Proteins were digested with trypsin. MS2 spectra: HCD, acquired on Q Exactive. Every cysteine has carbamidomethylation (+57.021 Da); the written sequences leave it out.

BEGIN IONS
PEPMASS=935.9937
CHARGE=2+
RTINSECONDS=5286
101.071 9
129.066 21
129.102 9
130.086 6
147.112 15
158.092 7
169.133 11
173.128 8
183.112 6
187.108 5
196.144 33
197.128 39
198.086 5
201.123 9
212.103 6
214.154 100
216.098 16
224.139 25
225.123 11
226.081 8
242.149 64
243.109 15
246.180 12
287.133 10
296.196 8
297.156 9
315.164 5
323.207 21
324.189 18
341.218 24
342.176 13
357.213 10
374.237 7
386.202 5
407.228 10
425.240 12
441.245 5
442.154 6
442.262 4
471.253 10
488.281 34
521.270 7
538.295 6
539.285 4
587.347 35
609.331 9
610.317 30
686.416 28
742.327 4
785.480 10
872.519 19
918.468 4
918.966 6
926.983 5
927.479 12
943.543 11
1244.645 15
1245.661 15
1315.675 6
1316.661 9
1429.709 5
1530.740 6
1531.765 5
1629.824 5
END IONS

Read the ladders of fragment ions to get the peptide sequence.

The 2+ precursor at m/z 935.9937 corresponds to a neutral mass of 1869.973 Da.

From the C-terminus, the y series, with water plus one proton (19.018) as its origin:
y1 147.112: +128.094 = K
y2 246.180: +99.068 = V
y3 374.237: +128.057 = Q
y4 488.281: +114.044 = N
y5 587.347: +99.066 = V
y6 686.416: +99.069 = V
y7 785.480: +99.064 = V
y8 872.519: +87.039 = S
y9 943.543: +71.024 = A
y 1244.645: +301.102 = perhaps D + W (order unknown)
y 1315.675: +71.030 = A
y 1429.709: +114.034 = N
y 1530.740: +101.031 = T
y 1629.824: +99.084 = V
Intact peptide (MH+) less the final y ion: 241.16 = perhaps L/I + Q (order unknown)

b ions in order from the N-terminus, measured from a proton (1.007):
b2 242.149: +241.142 = perhaps L/I + Q (order unknown)
b3 341.218: +99.069 = V
b4 442.262: +101.044 = T

Putting the steps together: [241.142]VTNA[301.102]ASVVVNQVK. This is not a full sequence.

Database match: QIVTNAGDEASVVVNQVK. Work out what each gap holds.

The gap of 241.142 is QI, calculated 241.143.
The gap of 301.102 is GDE, calculated 301.091.
Total: 1869.980 Da calculated, 1869.973 Da from the precursor.

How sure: 99%
Fragment matches: a1 101.071, int AG 129.066, y1-H2O 129.102, y1-NH3 130.086, y1 147.112, int VT-CO 173.128, int VT-H2O 183.112, int SV 187.108, int TN-H2O 198.086, int VT 201.123, a2 214.154, int TN 216.098, b2-H2O 224.139, b2-NH3 225.123, b2 242.149, int NQ 243.109, y2 246.180, int TNA 287.133, int VTN-H2O 297.156, int VTN 315.164, b3-H2O 323.207, b3-NH3 324.189, b3 341.218, int VNQ 342.176, y3-NH3 357.213, y3 374.237, int VTNA 386.202, b4-NH3 425.240, int VVNQ 441.245, b4 442.262, y4-NH3 471.253, y4 488.281, b5-H2O 538.295, b5-NH3 539.285, y5 587.347, b6-H2O 609.331, b6-NH3 610.317, y6 686.416, y7 785.480, y8 872.519, precursor-H2O++ 926.983, precursor-NH3++ 927.479, y9 943.543, y12 1244.645, y13 1315.675, y14 1429.709, y15 1530.740, y16 1629.824